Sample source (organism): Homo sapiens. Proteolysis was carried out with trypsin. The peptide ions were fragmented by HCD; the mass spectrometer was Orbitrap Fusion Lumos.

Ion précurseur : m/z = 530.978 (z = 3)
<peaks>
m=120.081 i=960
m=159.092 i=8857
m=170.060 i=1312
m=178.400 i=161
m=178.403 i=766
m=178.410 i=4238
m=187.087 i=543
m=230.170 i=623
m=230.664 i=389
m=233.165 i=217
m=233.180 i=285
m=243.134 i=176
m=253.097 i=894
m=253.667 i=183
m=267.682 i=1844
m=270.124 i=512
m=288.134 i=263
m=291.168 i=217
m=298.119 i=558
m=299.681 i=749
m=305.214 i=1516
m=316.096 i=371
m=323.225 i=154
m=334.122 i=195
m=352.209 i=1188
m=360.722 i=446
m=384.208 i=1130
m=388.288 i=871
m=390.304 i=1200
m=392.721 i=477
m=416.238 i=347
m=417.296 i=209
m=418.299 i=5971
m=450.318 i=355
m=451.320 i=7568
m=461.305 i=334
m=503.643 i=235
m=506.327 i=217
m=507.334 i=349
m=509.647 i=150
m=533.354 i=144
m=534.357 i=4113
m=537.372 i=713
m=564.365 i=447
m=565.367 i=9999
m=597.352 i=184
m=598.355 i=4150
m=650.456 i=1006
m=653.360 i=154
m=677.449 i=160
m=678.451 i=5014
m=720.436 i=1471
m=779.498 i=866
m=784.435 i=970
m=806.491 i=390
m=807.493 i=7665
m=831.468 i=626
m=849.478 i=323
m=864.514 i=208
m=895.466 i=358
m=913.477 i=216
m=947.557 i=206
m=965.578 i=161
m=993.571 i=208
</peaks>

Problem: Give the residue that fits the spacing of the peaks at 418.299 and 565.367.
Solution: The observed gap, 147.068, agrees with the residue mass of phenylalanine (F), 147.068.

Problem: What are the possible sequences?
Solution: (tmtpro)-IFIEWM(ox)K(tmtpro), probability 99%

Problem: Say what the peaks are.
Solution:
  120.081 F immonium
  159.092 W immonium
  243.134 int. IE
  267.682 y2-CH4SO²⁺
  291.168 y2-NH3²⁺
  299.681 y2²⁺
  305.214 cleaved tag
  334.122 int. WM(ox)
  360.722 y3-CH4SO²⁺
  384.208 y3-NH3²⁺
  390.304 a1
  392.721 y3²⁺
  418.299 b1
  451.320 y1
  509.647 prec-CH4SO³⁺
  534.357 y2-CH4SO
  537.372 a2
  565.367 b2
  598.355 y2
  650.456 a3
  678.451 b3
  720.436 y3-CH4SO
  779.498 a4
  784.435 y3
  807.493 b4
  849.478 y4-CH4SO
  895.466 y4-H2O
  913.477 y4
  965.578 a5
  993.571 b5

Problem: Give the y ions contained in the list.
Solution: y1, y2, y3 and y4.